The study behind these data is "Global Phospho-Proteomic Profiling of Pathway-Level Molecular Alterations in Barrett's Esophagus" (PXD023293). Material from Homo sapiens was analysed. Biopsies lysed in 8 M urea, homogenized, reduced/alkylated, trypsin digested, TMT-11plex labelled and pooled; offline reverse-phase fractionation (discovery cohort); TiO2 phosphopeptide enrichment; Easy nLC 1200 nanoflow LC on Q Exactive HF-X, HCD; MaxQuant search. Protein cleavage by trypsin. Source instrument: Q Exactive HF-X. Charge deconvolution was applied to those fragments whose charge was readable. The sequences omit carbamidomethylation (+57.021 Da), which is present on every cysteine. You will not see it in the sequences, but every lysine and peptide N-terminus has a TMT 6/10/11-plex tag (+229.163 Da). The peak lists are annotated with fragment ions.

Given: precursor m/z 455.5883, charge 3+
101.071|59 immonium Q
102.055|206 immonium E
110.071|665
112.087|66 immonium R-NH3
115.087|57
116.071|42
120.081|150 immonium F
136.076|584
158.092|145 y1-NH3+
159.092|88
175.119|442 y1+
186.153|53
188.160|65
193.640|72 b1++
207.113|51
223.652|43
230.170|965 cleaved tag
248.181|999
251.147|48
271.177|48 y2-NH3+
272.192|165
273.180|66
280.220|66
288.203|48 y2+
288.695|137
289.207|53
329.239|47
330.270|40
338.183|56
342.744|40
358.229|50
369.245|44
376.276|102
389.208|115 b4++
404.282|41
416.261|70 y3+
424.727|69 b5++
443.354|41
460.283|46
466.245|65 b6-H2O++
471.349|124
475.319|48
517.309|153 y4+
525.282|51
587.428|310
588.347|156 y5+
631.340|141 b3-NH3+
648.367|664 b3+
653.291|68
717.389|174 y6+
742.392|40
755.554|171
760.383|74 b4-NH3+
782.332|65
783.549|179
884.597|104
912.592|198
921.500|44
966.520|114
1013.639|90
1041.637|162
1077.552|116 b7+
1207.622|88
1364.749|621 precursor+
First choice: RFDEATQLR
Confidence: high
Elemental formula: C56[13C]4H98N17[15N]O18
Monoisotopic mass: 1363.7411 Da
Precursor mass error: +1.4 ppm
Share of listed intensity explained: 45%
Bond coverage: 7 of 8
Protein: ATP-dependent 6-phosphofructokinase, liver type (PFKL, P17858)
Organism: Homo sapiens
Neutral mass: 1363.743 Da
Residues the ladder does not order: F2-D3